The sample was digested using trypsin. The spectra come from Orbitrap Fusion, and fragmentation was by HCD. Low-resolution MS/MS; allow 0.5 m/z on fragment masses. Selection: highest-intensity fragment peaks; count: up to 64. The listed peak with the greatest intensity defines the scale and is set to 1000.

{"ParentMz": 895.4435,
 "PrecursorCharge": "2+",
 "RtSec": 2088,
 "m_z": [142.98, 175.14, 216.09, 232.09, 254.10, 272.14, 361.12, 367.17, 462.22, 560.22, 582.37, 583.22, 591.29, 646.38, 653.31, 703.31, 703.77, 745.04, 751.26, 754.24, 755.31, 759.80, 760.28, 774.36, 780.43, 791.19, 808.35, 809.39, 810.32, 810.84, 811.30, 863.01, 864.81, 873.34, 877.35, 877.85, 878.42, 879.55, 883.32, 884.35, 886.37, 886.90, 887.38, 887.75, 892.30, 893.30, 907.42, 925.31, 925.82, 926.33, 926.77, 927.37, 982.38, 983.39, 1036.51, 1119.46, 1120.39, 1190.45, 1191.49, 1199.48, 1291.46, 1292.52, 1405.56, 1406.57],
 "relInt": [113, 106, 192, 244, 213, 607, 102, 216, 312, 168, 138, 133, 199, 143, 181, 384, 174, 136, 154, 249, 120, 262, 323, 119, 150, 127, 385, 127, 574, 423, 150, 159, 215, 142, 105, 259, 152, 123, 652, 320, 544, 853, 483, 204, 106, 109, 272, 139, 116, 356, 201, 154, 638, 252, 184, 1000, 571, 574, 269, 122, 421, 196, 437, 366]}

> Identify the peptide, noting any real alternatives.
  GITINTAHVEYETEGR (confident)

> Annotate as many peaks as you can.
mz,ion
1119.46,y9
883.32,y7
982.38,y8
272.14,b3
810.32,y14 2+
1190.45,y10
1120.39,y9 13C
886.37,parent-H2O 2+
1405.56,y12
1291.46,y11
808.35,b8
703.31,y12 2+
1406.57,y12 13C
760.28,y13 2+
884.35,y7 13C
462.22,y4
907.42,b9
1191.49,y10 13C
983.39,y8 13C
754.24,y6
232.09,y2
367.17,b4-H2O
254.10,b3-H2O
591.29,y5
1292.52,y11 13C
1036.51,b10
653.31,b7-H2O
560.22,y9 2+
646.38,y11 2+
582.37,b6-H2O
809.39,b8 13C
1199.48,b11
755.31,y6 13C
142.98,a2
175.14,y1
361.12,y3